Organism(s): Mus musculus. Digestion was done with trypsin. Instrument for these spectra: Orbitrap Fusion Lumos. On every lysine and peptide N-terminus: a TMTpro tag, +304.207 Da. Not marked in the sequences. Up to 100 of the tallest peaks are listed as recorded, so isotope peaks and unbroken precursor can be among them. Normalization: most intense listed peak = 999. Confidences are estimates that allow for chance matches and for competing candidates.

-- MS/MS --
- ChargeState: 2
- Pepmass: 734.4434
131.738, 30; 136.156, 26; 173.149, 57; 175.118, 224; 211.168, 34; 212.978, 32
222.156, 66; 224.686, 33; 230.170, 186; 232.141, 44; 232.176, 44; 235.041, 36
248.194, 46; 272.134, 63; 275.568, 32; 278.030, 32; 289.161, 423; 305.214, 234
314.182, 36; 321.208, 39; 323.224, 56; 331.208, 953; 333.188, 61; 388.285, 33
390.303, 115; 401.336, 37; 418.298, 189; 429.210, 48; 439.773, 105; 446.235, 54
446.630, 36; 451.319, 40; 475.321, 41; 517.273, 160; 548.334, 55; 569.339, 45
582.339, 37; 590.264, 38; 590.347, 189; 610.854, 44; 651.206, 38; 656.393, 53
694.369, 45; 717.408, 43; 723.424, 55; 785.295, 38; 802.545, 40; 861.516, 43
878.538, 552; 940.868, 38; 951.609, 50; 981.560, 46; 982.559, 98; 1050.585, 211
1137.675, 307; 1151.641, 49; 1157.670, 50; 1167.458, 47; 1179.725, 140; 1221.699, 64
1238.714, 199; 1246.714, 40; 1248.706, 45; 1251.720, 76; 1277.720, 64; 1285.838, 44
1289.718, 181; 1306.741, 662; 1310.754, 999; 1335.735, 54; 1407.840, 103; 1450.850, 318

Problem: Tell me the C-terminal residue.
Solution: Residue: arginine (R).

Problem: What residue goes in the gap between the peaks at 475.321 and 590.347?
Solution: Observed 115.026, residue mass 115.027, matched to aspartate (D).

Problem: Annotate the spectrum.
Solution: y1 175.118 | y2 232.141 | y3 331.208 | y4 446.235 | y5 878.538 | y5 2+ 439.773 | y7 1050.585 | b1 418.298 | b2 475.321 | b3 590.347 | b5 1137.675 | b5 2+ 569.339 | y3-NH3 314.182 | y4-NH3 429.210 | y5-NH3 861.516 | a1 390.303 | cleaved tag 305.214

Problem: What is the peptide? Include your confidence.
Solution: IGDKDVGR [confident]

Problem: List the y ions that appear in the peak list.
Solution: y1, y2, y3, y4, y5 and y7.